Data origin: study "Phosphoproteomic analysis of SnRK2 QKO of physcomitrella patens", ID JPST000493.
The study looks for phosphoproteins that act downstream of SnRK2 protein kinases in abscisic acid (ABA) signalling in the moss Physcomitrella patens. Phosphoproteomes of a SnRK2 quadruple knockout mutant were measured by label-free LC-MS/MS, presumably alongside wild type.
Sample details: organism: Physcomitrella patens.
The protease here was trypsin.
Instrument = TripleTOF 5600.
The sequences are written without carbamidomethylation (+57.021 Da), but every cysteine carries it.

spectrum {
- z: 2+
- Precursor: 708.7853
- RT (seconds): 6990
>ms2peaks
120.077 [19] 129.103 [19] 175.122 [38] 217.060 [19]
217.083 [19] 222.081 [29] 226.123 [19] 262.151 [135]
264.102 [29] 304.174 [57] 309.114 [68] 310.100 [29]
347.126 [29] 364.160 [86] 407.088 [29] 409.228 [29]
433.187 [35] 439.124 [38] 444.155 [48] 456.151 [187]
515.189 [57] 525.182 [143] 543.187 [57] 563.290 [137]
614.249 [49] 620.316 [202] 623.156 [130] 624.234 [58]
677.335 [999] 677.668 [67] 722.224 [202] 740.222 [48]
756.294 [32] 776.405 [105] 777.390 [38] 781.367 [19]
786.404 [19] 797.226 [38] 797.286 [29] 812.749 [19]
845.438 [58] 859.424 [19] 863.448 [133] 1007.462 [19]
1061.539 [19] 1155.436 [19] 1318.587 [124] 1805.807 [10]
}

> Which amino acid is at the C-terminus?
The residue is arginine (R).

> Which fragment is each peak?
  175.122 y(1) +R
  262.151 y(2) +S
  563.290 y(5) +PGF
  620.316 y(6) +G
  677.335 y(7) +G
  776.405 y(8) +V
  863.448 y(9) +S
  407.088 b(3) +(pyro)-QQS(ph)
  740.222 b(6) +M(ox)SV
  1155.436 b(11)
  845.438 y(9)-H2O
  309.114 b(3)-H3PO4
  456.151 b(4)-H3PO4
  543.187 b(5)-H3PO4
  623.156 b(5)-H2O
  722.224 b(6)-H2O
  756.294 b(8)-H3PO4

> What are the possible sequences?
(pyro)-QQS(ph)M(ox)SVGGPGFSR
Est. probability: 98%

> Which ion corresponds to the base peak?
It is y(7) at m/z 677.335: the last 7 residues (GGPGFSR), charge 1+.

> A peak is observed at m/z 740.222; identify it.
m/z 740.222 = b(6); the first 6 residues (QQSMSV), charge 1+.